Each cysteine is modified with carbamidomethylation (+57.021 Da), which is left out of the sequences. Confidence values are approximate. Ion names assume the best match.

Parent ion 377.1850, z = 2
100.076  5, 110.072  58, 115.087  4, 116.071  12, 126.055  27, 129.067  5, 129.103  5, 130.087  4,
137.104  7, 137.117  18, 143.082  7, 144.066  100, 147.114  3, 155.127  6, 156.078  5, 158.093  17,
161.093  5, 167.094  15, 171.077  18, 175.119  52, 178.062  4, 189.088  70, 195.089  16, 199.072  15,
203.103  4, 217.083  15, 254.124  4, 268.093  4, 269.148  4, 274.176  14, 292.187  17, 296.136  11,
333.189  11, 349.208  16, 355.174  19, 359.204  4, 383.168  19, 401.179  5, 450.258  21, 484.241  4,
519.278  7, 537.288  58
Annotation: y1 +K(+8) = 155.127, y2 +H = 292.187, y3 +G = 349.208, y4 +T = 450.258, y5 +S = 537.288, y5^2 = 269.148, b2 +DT = 217.083, y1-18 = 137.117, y2-18 = 274.176, y5-18 = 519.278, b2-18 = 199.072, a2 = 189.088, internal-GH-28 = 167.094, internal-GH = 195.089, internal-TGH = 296.136, internal-STGH = 383.168, immonium H = 110.072
Sequence: DTSTGHK(+8)
Probability: 0.99
Calculated monoisotopic mass: 752.3544 Da
Mass error: +1.3 ppm
Bond coverage: 5 of 6
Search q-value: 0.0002
Species: Homo sapiens

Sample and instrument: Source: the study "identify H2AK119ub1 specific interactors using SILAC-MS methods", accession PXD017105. Organism(s): Homo sapiens. Sample details: strain: HEK293T; material: nuclear extract pull-down; extract: mononucleosome pull-down, in-gel digest; bait: H2AK119ub1 mononucleosome and unmodified H2A mononucleosome mixed. The proteins had been digested by trypsin. Run on Q Exactive, fragmented with HCD.